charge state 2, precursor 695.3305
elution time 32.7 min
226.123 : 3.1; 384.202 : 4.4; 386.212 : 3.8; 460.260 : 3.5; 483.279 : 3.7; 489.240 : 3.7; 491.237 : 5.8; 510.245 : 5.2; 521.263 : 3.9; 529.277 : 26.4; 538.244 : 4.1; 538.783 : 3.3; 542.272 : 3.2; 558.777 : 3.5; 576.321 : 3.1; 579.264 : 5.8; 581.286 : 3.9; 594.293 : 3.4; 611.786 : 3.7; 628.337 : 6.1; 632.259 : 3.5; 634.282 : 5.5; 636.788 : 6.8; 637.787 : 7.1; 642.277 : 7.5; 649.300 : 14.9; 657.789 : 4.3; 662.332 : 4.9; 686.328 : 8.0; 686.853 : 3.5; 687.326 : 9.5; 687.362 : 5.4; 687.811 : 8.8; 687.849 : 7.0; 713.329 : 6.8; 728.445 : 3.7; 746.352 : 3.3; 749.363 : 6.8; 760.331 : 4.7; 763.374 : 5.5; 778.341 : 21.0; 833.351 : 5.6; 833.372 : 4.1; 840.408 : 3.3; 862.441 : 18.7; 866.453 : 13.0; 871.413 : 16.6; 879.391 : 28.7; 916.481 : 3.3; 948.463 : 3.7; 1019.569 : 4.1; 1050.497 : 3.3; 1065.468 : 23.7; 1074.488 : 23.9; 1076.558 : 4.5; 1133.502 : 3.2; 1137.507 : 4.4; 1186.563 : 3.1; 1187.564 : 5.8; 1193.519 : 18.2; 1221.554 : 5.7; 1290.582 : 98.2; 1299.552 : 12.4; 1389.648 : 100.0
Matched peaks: y11-H2O(2+) = 636.79, y5 = 649.30, p-H2O(2+) = 686.33, y6-H2O = 760.33, y6 = 778.34, y7 = 879.39, y8 = 1065.47, y10 = 1193.52, y11 = 1290.58, p = 1389.65
What it could be:
  VPGAWTEAC(+71.04)EQK (99%)
Theoretical neutral mass: 1388.6395 Da
Precursor mass error: +5.0 ppm
Matched intensity: 49%
Cleavages seen: 6 of 11
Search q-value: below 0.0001
Precursor neutral mass: 1388.646 Da
Residues the ladder does not order: G3-A4, A8-K12

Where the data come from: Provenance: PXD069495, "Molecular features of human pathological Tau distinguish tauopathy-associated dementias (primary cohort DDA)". The sample originates from Homo sapiens. Sample details: material: cerebral cortex; clinical group: Alzheimer disease; extract: sarkosyl-insoluble fraction. The digest was prepared with trypsin. The instrument was timsTOF Pro.